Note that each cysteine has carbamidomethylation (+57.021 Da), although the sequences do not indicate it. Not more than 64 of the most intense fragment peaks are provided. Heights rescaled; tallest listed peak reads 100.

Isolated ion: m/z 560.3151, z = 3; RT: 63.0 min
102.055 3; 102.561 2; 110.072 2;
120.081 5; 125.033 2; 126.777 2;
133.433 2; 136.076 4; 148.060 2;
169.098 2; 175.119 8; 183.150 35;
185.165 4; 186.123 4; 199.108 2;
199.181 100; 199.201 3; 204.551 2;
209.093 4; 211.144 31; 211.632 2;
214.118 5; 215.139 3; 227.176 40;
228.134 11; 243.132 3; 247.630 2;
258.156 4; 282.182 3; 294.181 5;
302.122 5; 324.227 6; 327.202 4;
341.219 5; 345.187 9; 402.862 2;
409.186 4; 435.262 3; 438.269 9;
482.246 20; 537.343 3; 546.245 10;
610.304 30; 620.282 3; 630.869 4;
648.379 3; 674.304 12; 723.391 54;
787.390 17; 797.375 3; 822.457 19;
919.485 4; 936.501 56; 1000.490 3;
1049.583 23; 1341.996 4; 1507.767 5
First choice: LLEPLLNVIQHSM[+15.9949]R, probability 99%
Modified residues: oxidation on M13
Elemental formula: C74H127N21O21S
Calculated mass: 1677.9236 Da
Mass error: -0.1 ppm
Intensity explained: 72%
Bond coverage: 7 of 13
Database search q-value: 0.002
Protein match: Myb-binding protein 1A (Mybbp1a, Q7TPV4)
Termini: one end was not made by the enzyme
Order not shown by the fragments: E3-L6, N7-V8, S12-M13
Peaks accounted for:
102.055 3 (imm. E); 102.561 2 (none); 110.072 2 (imm. H);
120.081 5 (none); 125.033 2 (none); 126.777 2 (none);
133.433 2 (none); 136.076 4 (none); 148.060 2 (none);
169.098 2 (none); 175.119 8 (y(1)); 183.150 35 (none);
185.165 4 (none); 186.123 4 (none); 199.108 2 (none);
199.181 100 (a(2)); 199.201 3 (none); 204.551 2 (none);
209.093 4 (none); 211.144 31 (none); 211.632 2 (none);
214.118 5 (none); 215.139 3 (none); 227.176 40 (b(2));
228.134 11 (none); 243.132 3 (none); 247.630 2 (none);
258.156 4 (y(2)-CH4SO); 282.182 3 (none); 294.181 5 (none);
302.122 5 (none); 324.227 6 (internal-PLL); 327.202 4 (internal-LNV);
341.219 5 (internal-LLN); 345.187 9 (y(3)-CH4SO); 402.862 2 (none);
409.186 4 (y(3)); 435.262 3 (b(4)-H2O); 438.269 9 (internal-PLLN);
482.246 20 (y(4)-CH4SO); 537.343 3 (internal-PLLNV); 546.245 10 (y(4));
610.304 30 (y(5)-CH4SO); 620.282 3 (none); 630.869 4 (none);
648.379 3 (none); 674.304 12 (y(5)); 723.391 54 (y(6)-CH4SO);
787.390 17 (y(6)); 797.375 3 (none); 822.457 19 (y(7)-CH4SO);
919.485 4 (none); 936.501 56 (y(8)-CH4SO); 1000.490 3 (y(8));
1049.583 23 (y(9)-CH4SO); 1341.996 4 (none); 1507.767 5 (none)

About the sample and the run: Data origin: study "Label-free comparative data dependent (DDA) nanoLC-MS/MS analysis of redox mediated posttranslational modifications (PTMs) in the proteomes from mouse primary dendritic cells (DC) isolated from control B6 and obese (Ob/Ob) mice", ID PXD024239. The sample was obtained from Mus musculus. Enzymatic digestion was performed using trypsin. What were the spectra measured on? Q Exactive HF.